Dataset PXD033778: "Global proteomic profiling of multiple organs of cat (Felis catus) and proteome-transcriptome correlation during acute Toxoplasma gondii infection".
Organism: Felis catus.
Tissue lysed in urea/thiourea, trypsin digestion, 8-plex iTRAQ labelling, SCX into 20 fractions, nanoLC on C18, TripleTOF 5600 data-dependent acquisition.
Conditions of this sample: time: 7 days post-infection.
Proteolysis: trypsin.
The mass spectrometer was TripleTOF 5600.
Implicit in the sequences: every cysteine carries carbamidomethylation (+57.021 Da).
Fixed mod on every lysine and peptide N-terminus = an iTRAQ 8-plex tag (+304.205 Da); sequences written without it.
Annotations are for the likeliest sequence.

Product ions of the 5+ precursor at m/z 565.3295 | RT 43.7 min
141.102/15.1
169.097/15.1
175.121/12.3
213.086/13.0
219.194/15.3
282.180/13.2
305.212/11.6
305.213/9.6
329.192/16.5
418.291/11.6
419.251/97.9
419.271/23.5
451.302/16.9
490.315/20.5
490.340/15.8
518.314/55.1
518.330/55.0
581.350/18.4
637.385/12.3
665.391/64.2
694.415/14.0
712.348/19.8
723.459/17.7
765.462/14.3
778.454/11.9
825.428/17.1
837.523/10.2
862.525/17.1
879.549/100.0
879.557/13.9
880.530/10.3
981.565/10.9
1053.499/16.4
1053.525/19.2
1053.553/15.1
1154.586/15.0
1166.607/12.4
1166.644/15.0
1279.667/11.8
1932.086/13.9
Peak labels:
141.10	internal-PA-CO
169.10	internal-PA
175.12	y1
213.09	internal-PD
282.18	internal-PAI
305.21	cleaved tag
329.19	y3
419.25	b1
518.33	b2
581.35	y5-NH3
637.39	a3
665.39	b3
765.46	y7-NH3
862.53	y8-NH3
879.55	y8
1932.09	y18
Match: NVFIIGATNRPDIIDPAILRPGR
Match probability: 0.90
Alternatives: none
Chemical formula: C120[13C]7H212N37[15N]O34 | Precursor mass error: -4.3 ppm | Matched intensity: 55% | Cleavages seen: 7 of 22 | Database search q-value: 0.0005 | Source protein: Transitional endoplasmic reticulum ATPase (VCP, A0ABI7XMA1) | Location: 609-631 | Precursor neutral mass: 2821.611 Da